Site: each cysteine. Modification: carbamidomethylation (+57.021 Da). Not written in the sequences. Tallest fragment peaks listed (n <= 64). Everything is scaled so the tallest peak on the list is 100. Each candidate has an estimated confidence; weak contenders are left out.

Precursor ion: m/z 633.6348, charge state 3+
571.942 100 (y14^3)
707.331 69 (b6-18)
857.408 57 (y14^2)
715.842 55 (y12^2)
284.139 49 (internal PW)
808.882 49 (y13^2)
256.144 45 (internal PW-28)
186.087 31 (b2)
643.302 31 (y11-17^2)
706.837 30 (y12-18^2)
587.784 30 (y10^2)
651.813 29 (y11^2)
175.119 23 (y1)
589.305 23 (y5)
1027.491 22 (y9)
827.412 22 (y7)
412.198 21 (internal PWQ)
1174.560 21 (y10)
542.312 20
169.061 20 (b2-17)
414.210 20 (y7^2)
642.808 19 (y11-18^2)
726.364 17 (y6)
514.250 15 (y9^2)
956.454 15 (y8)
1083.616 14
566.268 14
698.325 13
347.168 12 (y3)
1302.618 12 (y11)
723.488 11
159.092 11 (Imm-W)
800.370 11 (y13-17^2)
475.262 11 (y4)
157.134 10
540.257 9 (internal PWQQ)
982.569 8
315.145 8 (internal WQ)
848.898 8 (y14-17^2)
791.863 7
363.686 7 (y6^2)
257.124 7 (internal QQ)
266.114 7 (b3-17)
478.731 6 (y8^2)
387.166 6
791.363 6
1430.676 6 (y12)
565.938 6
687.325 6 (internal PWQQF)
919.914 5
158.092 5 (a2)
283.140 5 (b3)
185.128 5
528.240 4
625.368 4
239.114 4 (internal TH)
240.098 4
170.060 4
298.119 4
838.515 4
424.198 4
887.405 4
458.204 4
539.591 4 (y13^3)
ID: ANPWQQFAETHNKGDR
Reliability: confident, 99%
Modifications: none
Calculated monoisotopic mass: 1897.8820 Da
Backbone bonds with an ion: 13 of 15
Protein match: Small ribosomal subunit protein bS1 (rpsA, P0AG69)
Protein positions: 351-366
Precursor neutral mass: 1897.883 Da
Order taken from the database: A1-N2, G14-D15

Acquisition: The biological material was derived from Escherichia coli. The study develops and validates false-discovery-rate estimation for protein-protein interactions identified by crosslinking mass spectrometry in E. coli. In this dataset, complexes affinity-purified from E. coli K12 strains with endogenously SPA-tagged RpoB, NusG or YacL were crosslinked with the photoactivatable crosslinker sulfo-SDA. Crosslinked peptides were separated by size exclusion and acquired per fraction in duplicate injections to map the binding site of YacL on RNA polymerase. The sample: run type: fraction series; strain: K12; material: affinity pull-down eluate from cell lysate; genotype: SPA-tagged rpoB; treatment: anti-FLAG pull-down, bait RpoB; extract: sulfo-SDA crosslinked tryptic peptides, peptide size exclusion fraction; fraction: SEC fraction 11. Digestion: trypsin. Instrument of acquisition: Orbitrap Fusion Lumos.